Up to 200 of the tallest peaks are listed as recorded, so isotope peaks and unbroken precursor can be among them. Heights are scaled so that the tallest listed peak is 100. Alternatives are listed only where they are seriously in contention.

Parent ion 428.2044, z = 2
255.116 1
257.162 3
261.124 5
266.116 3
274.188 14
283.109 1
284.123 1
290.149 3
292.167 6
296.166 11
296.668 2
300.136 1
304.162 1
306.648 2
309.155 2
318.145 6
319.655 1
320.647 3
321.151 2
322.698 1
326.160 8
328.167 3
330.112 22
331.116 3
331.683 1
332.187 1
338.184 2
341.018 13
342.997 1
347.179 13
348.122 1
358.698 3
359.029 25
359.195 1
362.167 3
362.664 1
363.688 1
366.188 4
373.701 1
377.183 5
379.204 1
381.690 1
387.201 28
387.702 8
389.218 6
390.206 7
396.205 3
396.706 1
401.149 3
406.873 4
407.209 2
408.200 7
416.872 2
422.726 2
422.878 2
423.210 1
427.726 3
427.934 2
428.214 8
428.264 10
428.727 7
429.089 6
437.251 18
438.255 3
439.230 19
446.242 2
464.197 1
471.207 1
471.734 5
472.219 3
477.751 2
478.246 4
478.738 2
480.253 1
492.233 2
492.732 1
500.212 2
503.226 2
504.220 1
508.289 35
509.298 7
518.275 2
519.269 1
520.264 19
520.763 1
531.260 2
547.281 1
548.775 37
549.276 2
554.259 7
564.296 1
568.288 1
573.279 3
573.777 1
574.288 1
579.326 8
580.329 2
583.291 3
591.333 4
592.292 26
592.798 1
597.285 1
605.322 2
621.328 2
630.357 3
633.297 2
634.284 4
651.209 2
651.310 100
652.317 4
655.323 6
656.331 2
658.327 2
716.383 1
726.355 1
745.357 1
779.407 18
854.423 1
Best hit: EAM(ox)AYVR (prob. 99%)
Mods: oxidation on M3 | Elemental formula: C36H58N10O12S | Precursor error: -1.6 ppm | Explained intensity: 20% | Bonds covered: 5 of 6 | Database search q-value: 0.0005 | Source protein: 2-oxoisovalerate dehydrogenase subunit alpha (MXAN_4564, Q1D3P1) | Taxon: Myxococcus xanthus | Precursor neutral mass: 854.394 Da
Ion assignments: 257.162 [y2-17], 274.188 [y2], 284.123 [b3-64], 296.166 [y5-64^2+], 296.668 [y5-64^2+ iso1], 319.655 [y5-17^2+], 328.167 [y5^2+], 330.112 [b3-18], 331.116 [b3-18 iso1], 331.683 [y6-64^2+], 348.122 [b3], 363.688 [y6^2+], 396.205 [p-64^2+], 396.706 [p-64^2+ iso1], 401.149 [b4-18], 437.251 [y3], 438.255 [y3 iso1], 508.289 [y4], 655.323 [y5], 656.331 [y5 iso1], 726.355 [y6]
Likely co-fragmented peptide: TSGPYKPDTYR [z=3] - 338.184 [y2], 439.230 [y3], 554.259 [y4], 651.310 [y5], 779.407 [y6]

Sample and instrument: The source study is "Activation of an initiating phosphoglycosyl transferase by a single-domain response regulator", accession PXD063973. Material from Myxococcus xanthus DK 1622 was analysed. Sample conditions: strain: DK1622 background; material: cells. Proteins were cut into peptides with trypsin. Instrument: Orbitrap Exploris 480, HCD.